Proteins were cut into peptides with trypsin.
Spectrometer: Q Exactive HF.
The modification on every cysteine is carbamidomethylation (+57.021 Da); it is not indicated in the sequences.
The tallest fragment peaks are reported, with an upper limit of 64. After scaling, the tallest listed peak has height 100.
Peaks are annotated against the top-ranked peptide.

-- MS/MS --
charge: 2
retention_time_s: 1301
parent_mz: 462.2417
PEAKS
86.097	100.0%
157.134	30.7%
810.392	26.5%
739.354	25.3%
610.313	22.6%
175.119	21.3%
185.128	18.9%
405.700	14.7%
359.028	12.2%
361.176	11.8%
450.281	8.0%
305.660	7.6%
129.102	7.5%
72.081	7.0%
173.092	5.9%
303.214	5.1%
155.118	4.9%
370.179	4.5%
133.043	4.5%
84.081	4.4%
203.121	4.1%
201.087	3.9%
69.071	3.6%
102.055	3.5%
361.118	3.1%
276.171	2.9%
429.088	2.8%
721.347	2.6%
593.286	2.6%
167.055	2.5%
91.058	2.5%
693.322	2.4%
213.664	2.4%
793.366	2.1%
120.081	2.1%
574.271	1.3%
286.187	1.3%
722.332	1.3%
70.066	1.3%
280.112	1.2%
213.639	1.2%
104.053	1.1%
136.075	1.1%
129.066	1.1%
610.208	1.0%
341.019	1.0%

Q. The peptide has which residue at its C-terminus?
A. Arginine [R].

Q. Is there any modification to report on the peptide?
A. Nope.

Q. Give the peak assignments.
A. 86.10 (imm L/I), 157.13 (a2), 810.39 (y6), 739.35 (y5), 610.31 (y4), 175.12 (y1), 185.13 (b2), 405.70 (y6++), 361.18 (y5-H2O++), 450.28 (y3), 305.66 (y4++), 173.09 (internal AE-CO), 303.21 (y2), 370.18 (y5++), 133.04 (imm C(cam)), 84.08 (imm K-NH3), 201.09 (internal AE), 102.06 (imm E), 361.12 (internal AEC), 276.17 (internal FK), 721.35 (y5-H2O), 593.29 (y4-NH3), 793.37 (y6-NH3), 120.08 (imm F), 286.19 (y2-NH3), 722.33 (y5-NH3)

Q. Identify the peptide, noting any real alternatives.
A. IAECFKR (confident)